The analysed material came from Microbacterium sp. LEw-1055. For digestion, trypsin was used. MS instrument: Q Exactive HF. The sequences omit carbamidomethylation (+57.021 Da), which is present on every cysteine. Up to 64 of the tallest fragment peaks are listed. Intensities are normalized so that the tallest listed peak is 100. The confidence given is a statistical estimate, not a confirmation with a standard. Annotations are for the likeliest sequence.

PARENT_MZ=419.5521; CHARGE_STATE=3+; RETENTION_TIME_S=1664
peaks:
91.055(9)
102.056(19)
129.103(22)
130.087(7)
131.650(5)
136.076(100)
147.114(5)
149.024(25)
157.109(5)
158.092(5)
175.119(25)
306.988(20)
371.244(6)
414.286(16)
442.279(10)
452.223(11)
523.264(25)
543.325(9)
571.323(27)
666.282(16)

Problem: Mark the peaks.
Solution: 175.119 y1, 452.223 y3, 523.264 y4, 371.244 b3, 442.279 b4, 571.323 b5, 157.109 y1-H2O, 158.092 y1-NH3, 414.286 a4, 543.325 a5, 102.056 imm E, 136.076 imm Y

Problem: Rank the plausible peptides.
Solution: RLTAEYANYR, confident, 99%

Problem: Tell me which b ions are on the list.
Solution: b3, b4 and b5.

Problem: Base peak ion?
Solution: The signal at m/z 136.076 corresponds to imm Y, namely the immonium ion of tyrosine.

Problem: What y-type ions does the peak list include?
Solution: y1, y3 and y4.

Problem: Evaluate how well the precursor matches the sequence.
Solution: Theory gives m/z 419.5509; the error is then +2.8 ppm.